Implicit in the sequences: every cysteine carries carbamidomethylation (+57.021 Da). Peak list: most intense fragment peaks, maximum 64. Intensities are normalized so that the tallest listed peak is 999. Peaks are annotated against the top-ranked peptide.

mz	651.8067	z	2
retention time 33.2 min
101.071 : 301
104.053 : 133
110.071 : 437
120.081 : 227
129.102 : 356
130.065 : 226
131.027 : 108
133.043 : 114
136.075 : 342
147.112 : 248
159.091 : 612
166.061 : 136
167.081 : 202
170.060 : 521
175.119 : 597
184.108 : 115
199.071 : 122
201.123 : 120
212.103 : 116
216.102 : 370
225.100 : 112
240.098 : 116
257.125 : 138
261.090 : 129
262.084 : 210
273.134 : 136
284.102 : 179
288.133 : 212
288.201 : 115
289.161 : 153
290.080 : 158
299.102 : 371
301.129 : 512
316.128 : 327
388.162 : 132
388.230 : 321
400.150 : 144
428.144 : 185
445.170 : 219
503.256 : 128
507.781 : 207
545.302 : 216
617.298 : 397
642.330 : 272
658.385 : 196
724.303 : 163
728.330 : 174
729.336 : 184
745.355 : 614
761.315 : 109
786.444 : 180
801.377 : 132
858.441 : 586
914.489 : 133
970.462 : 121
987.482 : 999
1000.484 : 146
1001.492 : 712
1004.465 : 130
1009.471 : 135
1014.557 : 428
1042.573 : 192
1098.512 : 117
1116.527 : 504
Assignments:
175.119 y1
289.161 y2
388.230 y3
503.256 y4
617.298 y5
745.355 y6
858.441 y7
987.482 y8
1116.527 y9
316.128 b2
445.170 b3
728.330 y6-NH3
970.462 y8-NH3
1098.512 y9-H2O
288.133 a2
101.071 imm. Q
159.091 imm. W
Best hit: WEELQNDVNR - very high, 99%
Modifications: none | Elemental formula: C55H83N17O20 | Calculated mass: 1301.6000 Da | Share of listed intensity explained: 39% | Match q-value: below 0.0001 | Residues the ladder does not order: none

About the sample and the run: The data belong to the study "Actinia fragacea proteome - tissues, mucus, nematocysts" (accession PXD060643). The material is from Actinia fragacea. Sample conditions: material: nematocysts; extract: SDT buffer protein extract, trypsin digest. Enzyme used for proteolysis: trypsin. Instrument of acquisition: Q Exactive HF.